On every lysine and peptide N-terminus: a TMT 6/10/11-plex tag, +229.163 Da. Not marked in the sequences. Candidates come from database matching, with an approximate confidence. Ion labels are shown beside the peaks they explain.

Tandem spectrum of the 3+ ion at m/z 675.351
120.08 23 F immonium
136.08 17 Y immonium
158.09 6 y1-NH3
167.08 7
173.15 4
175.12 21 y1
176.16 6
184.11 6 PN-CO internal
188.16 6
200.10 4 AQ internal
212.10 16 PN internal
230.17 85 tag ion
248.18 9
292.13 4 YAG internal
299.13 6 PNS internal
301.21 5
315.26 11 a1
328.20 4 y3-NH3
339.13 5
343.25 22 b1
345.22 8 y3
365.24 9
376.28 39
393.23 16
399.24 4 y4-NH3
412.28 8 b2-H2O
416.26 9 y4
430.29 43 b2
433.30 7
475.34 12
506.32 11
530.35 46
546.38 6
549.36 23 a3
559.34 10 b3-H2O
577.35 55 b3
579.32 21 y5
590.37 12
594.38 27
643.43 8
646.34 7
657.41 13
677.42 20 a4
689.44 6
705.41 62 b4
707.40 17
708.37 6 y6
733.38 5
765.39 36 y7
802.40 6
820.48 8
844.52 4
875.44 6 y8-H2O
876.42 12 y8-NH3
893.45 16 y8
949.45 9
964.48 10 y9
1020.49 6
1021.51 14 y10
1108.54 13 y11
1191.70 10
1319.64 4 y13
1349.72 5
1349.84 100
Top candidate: ISFQPNSGAQGEYAGLR
Certainty: 99%
Modifications: only the fixed ones
Formula: C86[13C]4H139N24[15N]O28
Monoisotopic mass: 2023.0326 Da
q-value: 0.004
Residues whose order the peaks leave open: P5-N6, G15-L16

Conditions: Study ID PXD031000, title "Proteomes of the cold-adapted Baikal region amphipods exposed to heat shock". Conditions of this sample: organism: Eulimnogammarus cyaneus; material: whole body; mixed conditions: heat shock (24.6 °C, 24 h), control 6 °C before and after exposition, pooled reference. Proteolysis: trypsin. Instrument of acquisition: Q Exactive. Multiply charged fragments may be listed at their singly charged m/z, since the data were charge-deconvoluted.